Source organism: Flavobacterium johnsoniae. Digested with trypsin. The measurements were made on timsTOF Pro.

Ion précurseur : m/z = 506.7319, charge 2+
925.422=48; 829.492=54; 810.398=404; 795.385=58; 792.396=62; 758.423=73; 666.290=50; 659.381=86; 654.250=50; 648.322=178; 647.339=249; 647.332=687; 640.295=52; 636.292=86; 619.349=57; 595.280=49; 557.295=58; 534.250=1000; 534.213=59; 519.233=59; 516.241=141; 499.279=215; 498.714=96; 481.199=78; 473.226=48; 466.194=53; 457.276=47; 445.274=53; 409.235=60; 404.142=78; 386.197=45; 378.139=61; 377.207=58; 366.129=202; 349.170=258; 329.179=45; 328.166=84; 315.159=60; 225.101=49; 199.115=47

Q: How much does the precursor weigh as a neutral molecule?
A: 1011.449 Da, found by subtracting 1.00728 from the m/z and multiplying the difference by 2.

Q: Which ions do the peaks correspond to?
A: 349.170 y3, 366.129 b3, 516.241 y5-18, 534.250 y5, 647.339 y6, 810.398 y7, 925.422 y8

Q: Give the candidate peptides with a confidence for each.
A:
1) SDYLNADSK (prob. 99%)

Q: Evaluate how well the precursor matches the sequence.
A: By calculation the m/z is 506.7327, which means an error of -1.6 ppm.